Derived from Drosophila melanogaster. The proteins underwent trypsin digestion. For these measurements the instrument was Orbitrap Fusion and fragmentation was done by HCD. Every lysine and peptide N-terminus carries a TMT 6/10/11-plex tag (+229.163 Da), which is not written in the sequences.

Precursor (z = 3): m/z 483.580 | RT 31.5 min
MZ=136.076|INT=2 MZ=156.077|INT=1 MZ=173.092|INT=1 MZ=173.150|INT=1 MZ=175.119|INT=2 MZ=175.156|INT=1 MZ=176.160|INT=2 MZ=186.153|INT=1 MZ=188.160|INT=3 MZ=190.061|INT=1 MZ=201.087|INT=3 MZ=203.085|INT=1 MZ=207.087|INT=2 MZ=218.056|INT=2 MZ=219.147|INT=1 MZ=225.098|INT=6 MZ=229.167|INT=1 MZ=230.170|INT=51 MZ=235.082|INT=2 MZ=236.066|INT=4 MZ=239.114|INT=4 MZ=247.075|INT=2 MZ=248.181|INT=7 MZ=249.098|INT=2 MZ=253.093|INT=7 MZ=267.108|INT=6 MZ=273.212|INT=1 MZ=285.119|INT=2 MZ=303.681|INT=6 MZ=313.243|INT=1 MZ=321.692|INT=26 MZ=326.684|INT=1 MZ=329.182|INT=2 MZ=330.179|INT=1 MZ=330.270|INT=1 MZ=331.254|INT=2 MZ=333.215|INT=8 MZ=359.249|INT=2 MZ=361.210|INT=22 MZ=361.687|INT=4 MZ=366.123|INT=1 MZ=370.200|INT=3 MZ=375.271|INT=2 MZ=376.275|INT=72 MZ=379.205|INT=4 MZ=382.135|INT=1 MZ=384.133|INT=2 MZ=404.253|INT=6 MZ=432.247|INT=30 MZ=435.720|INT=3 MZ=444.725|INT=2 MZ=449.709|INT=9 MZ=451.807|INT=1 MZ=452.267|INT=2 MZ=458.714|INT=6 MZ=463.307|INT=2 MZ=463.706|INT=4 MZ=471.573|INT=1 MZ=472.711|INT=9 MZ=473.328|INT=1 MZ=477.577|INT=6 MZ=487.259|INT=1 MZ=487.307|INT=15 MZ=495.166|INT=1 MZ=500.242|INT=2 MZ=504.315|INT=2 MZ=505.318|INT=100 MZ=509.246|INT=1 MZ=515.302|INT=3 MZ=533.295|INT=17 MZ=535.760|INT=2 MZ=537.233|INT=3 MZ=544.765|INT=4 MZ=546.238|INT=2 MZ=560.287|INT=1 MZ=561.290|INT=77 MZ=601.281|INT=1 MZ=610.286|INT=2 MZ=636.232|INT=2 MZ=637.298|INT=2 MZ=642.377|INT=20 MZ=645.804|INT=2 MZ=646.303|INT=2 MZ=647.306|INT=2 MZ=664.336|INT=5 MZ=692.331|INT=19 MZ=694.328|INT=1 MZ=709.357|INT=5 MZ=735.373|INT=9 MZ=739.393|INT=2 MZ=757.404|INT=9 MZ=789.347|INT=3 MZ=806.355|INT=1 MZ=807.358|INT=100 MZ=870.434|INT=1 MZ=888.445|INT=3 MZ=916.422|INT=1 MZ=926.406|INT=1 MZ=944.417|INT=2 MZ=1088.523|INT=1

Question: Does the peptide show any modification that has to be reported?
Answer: No reportable modification.

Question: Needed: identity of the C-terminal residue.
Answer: Lysine, symbol K.

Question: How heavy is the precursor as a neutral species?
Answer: In daltons, 1447.718, from (m/z − 1.00728) × 3.

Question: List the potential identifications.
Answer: {"MAEMDHEK": "99%"}

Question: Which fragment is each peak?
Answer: 173.092 (AE-CO internal) | 201.087 (AE internal) | 225.098 (DH-CO internal) | 230.170 (cleaved tag) | 239.114 (HE-CO internal) | 247.075 (MD internal) | 249.098 (HE-H2O internal) | 253.093 (DH internal) | 267.108 (HE internal) | 321.692 (y3++) | 333.215 (a1) | 359.249 (y1-NH3) | 361.210 (b1) | 370.200 (y4-H2O++) | 376.275 (y1) | 379.205 (y4++) | 382.135 (DHE internal) | 384.133 (MDH internal) | 404.253 (a2) | 432.247 (b2) | 435.720 (y5-H2O++) | 444.725 (y5++) | 463.706 (b6-H2O++) | 472.711 (b6++) | 477.577 (parent-H2O+++) | 487.307 (y2-H2O) | 500.242 (y6-H2O++) | 505.318 (y2) | 509.246 (y6++) | 533.295 (a3) | 535.760 (y7-H2O++) | 537.233 (b7++) | 544.765 (y7++) | 561.290 (b3) | 642.377 (y3) | 664.336 (a4) | 692.331 (b4) | 739.393 (y4-H2O) | 757.404 (y4) | 789.347 (b5-H2O) | 807.358 (b5) | 870.434 (y5-H2O) | 888.445 (y5) | 916.422 (a6) | 926.406 (b6-H2O) | 944.417 (b6) | 1088.523 (y7)

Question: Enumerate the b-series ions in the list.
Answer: b1, b2, b3, b4, b5, b6 and b7.

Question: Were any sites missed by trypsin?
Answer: Count: 0.

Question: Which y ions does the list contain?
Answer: y1, y2, y3, y4, y5, y6 and y7.